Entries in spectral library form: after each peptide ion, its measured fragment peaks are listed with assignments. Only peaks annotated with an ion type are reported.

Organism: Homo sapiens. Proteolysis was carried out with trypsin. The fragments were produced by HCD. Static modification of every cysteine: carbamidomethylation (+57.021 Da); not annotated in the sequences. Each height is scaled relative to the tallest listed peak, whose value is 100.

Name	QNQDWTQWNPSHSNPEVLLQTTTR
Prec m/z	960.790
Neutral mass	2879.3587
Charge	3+
Ion m/z | Height | Annotation
:-: | :-: | :-:
1157.654 | 100 | y10
840.441 | 76 | y15²⁺
954.793 | 63 | precursor-H2O³⁺
469.167 | 54 | b4-NH3
832.484 | 53 | y7
897.459 | 51 | y16²⁺
1105.049 | 42 | y19²⁺
655.249 | 42 | b5-NH3
719.398 | 41 | y6
990.503 | 38 | y17²⁺
1255.610 | 38 | y21²⁺
606.320 | 37 | y5
354.139 | 34 | b3-NH3
1358.716 | 29 | y12
579.331 | 25 | y10²⁺
931.550 | 23 | y8
1271.711 | 22 | y11
478.262 | 21 | y4
1046.018 | 20 | y18-NH3²⁺
226.082 | 19 | b2-NH3
243.108 | 19 | b2
756.291 | 19 | b6-NH3
1679.873 | 19 | y15
159.091 | 18 | immonium W
468.183 | 10 | b4-H2O
748.403 | 9 | y13²⁺
225.098 | 9 | b2-H2O
1070.435 | 9 | b8-NH3
1060.600 | 8 | y9
1311.114 | 8 | y22-NH3²⁺
523.226 | 8 | internal PSHSN
831.930 | 8 | y15-NH3²⁺
791.906 | 8 | y14²⁺
//
Conf.: confident

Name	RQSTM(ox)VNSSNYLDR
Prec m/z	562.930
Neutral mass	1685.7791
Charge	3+
Ion m/z | Height | Annotation
:-: | :-: | :-:
620.281 | 100 | b5
854.394 | 63 | y7
403.230 | 45 | y3
680.337 | 43 | y5
968.440 | 43 | y8
175.119 | 42 | y1
301.639 | 42 | b5-H2O²⁺
767.366 | 41 | y6
566.295 | 38 | y4
473.247 | 36 | b4
719.353 | 36 | b6
455.236 | 31 | b4-H2O
691.354 | 23 | a6
290.144 | 19 | y2
951.409 | 19 | y8-NH3
214.119 | 13 | internal VN
202.082 | 12 | internal NS
228.121 | 12 | b4-H2O²⁺
950.437 | 11 | y8-H2O
136.075 | 11 | immonium Y
1050.475 | 6 | y9-NH3
663.308 | 6 | y5-NH3
310.643 | 6 | b5²⁺
460.715 | 6 | b8²⁺
285.167 | 5 | b2
833.391 | 4 | b7
//
Conf.: fairly confident

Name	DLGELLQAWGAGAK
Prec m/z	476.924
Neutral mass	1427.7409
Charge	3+
Ion m/z | Height | Annotation
:-: | :-: | :-:
201.123 | 100 | a2
159.092 | 32 | immonium W
403.228 | 30 | y5
315.144 | 30 | internal AWG
129.102 | 29 | y1-H2O
300.154 | 27 | internal LGE
147.113 | 27 | y1
660.345 | 25 | y7
589.308 | 21 | y6
229.117 | 20 | b2
275.170 | 16 | y3
771.369 | 14 | y8-NH3
130.086 | 14 | y1-NH3
101.071 | 14 | immonium Q
528.264 | 13 | b5
102.055 | 11 | immonium E
415.182 | 10 | b4
346.209 | 9 | y4
286.645 | 5 | y6-NH3²⁺
286.140 | 5 | b3
257.124 | 5 | internal GAGA
413.240 | 4 | internal LGEL
//
Conf.: confident